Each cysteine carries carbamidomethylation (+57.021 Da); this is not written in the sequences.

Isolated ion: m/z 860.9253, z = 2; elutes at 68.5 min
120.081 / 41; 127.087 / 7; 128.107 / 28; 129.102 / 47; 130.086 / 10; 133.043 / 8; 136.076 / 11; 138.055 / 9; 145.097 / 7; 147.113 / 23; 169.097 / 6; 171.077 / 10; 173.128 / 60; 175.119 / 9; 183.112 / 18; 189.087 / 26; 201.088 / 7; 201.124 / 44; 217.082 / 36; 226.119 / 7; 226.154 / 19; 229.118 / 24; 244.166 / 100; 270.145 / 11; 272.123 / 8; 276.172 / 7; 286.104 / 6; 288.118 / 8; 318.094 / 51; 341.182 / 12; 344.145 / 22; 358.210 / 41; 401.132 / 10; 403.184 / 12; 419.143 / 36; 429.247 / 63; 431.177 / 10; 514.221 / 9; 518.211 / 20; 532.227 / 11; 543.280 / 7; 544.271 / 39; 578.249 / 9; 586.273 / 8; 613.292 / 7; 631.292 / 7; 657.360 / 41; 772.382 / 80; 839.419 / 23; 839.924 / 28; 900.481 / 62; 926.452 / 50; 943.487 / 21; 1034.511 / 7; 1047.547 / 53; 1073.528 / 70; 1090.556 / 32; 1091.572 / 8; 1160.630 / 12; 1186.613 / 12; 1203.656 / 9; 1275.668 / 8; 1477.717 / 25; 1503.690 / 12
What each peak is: 147.113 = y1, 244.166 = y2, 358.210 = y3, 429.247 = y4, 544.271 = y5, 657.360 = y6, 772.382 = y7, 943.487 = y8, 1090.556 = y9, 201.124 = b2, 403.184 = b4, 518.211 = b5, 631.292 = b6, 129.102 = y1-H2O, 130.086 = y1-NH3, 226.154 = y2-H2O, 341.182 = y3-NH3, 926.452 = y8-NH3, 1073.528 = y9-NH3, 1186.613 = y10-NH3, 1503.690 = y13-NH3, 183.112 = b2-H2O, 270.145 = b3-H2O, 613.292 = b6-H2O, 173.128 = a2, 171.077 = internal TS-H2O, 189.087 = internal TS, 229.118 = internal DL, 318.094 = internal SDD, 344.145 = internal DDL, 419.143 = internal TSDD, 431.177 = internal SDDL, 120.081 = imm. F
Assignment: VTSDDLFK(carb)DIDANPK, 0.90
PTMs: carbamylation on K8
Elemental formula: C74H117N19O28
Calculated monoisotopic mass: 1719.8315 Da
Mass error: +2.6 ppm
Backbone bonds with an ion: 12 of 14
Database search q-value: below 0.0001
Source protein: Complement component C3 (DPMN_128616, A0A9D4H4B5)
Measured neutral mass: 1719.836 Da
Order not fixed by the main ion series: V1-T2, S3-D4

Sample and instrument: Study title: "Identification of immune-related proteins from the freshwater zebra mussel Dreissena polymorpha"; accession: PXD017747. Source species: Dreissena polymorpha. The sample was digested using trypsin. Mass spectrometer used: Q Exactive HF.